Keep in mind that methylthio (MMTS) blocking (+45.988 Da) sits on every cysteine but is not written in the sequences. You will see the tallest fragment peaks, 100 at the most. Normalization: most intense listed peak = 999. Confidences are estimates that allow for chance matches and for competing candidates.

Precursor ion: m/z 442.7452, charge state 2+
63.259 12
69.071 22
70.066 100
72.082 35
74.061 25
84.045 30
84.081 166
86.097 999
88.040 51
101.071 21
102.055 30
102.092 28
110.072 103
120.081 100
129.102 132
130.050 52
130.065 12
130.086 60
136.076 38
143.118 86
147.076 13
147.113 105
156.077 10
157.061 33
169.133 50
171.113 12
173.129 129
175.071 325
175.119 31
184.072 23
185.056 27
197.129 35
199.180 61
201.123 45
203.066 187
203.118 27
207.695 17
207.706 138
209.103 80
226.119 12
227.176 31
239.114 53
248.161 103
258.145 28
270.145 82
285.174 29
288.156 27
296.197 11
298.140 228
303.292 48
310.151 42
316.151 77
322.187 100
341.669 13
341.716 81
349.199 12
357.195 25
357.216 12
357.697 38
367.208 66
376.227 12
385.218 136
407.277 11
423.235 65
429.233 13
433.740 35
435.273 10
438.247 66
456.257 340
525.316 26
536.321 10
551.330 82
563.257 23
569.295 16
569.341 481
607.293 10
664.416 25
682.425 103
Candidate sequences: {"DSILAHTK": "firm, 99%"}
Chemical formula: C38H65N11O13
Calculated monoisotopic mass: 883.4763 Da
Share of listed intensity explained: 78%
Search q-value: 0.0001
Protein's organism: Mus musculus
Precursor neutral mass: 883.476 Da
Ions assigned:
- 74.06: imm. T
- 84.08: imm. K-NH3
- 86.10: imm. L/I
- 88.04: a1
- 110.07: imm. H
- 129.10: y1-H2O
- 130.09: y1-NH3
- 147.11: y1
- 173.13: internal-SI-CO
- 175.07: a2
- 185.06: b2-H2O
- 199.18: internal-IL-CO
- 201.12: internal-SI
- 203.07: b2
- 209.10: internal-AH
- 227.18: internal-IL
- 239.11: internal-HT
- 248.16: y2
- 285.17: y5++
- 288.16: a3
- 298.14: b3-H2O
- 310.15: internal-AHT
- 316.15: b3
- 322.19: internal-LAH
- 341.72: y6++
- 367.21: y3-H2O
- 376.23: y7-H2O++
- 385.22: y3
- 423.24: internal-LAHT
- 429.23: b4
- 433.74: parent-H2O++
- 435.27: internal-ILAH
- 438.25: y4-H2O
- 456.26: y4
- 551.33: y5-H2O
- 569.34: y5
- 664.42: y6-H2O
- 682.43: y6

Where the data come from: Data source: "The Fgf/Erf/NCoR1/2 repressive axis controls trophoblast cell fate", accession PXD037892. Species: Mus musculus. Sample conditions: strain: TSGFP trophoblast stem cell line; material: trophoblast stem cells; genotype: Tbl1x-3xFlag overexpression; treatment: PD0325901; dose: 3 µM; extract: anti-FLAG co-immunoprecipitation of nuclear extract, on-bead digest; method: Q Exactive HF. The peptides result from digestion with trypsin. The experiment used HCD for fragmentation.